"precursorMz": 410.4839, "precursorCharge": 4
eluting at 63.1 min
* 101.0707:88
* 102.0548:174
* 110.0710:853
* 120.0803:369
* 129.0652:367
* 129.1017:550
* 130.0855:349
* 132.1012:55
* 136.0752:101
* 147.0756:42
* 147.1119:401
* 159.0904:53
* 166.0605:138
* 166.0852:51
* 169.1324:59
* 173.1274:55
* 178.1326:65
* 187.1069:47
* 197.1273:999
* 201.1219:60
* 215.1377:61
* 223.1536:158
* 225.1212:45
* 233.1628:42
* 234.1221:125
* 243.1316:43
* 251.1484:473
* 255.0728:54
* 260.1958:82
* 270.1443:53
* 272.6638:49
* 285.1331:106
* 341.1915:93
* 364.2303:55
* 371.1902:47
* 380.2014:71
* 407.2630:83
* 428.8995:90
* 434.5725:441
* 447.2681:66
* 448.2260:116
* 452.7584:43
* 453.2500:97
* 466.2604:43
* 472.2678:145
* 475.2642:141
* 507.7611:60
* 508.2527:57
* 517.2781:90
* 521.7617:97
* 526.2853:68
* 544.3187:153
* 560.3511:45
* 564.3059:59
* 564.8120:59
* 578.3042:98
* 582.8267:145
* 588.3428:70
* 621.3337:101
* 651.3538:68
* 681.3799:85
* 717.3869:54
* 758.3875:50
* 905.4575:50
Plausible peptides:
#1 [Gln->pyro-Glu]-QILHLEQLHHFLK, 0.99
Mods: cyclisation to pyroglutamate on the N-terminus
Chemical formula: C78H119N21O18
Monoisotopic mass: 1637.9042 Da
Precursor error: +1.4 ppm
Cleavages seen: 10 of 12
Source protein: Outer dynein arm-docking complex subunit 1 (ODAD1, Q96M63)
Residues: 216-228
Measured neutral mass: 1637.906 Da
Residues whose order the peaks leave open: Q1-I2, Q7-L8
Peak labels: 101.0707 imm(Q) | 102.0548 imm(E) | 110.0710 imm(H) | 120.0803 imm(F) | 129.1017 y1-H2O | 130.0855 y1-NH3 | 147.1119 y1 | 197.1273 a2 | 215.1377 LE-CO internal | 223.1536 LH-CO internal | 225.1212 b2 | 243.1316 LE internal | 251.1484 LH internal | 260.1958 y2 | 272.6638 y4++ | 285.1331 HF internal | 341.1915 y5++ | 364.2303 ILH internal | 371.1902 LEQ internal | 407.2630 y3 | 434.5725 y10+++ | 447.2681 a4 | 453.2500 y7-NH3++ | 472.2678 y11+++ | 475.2642 b4 | 517.2781 y8-H2O++ | 526.2853 y8++ | 544.3187 y4 | 560.3511 a5 | 582.8267 y9++ | 588.3428 b5 | 651.3538 y10++ | 681.3799 y5 | 717.3869 b6

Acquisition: Material from Homo sapiens was analysed. Sample details: material: ejaculated spermatozoa. Protease: trypsin. Precursors were fragmented using HCD.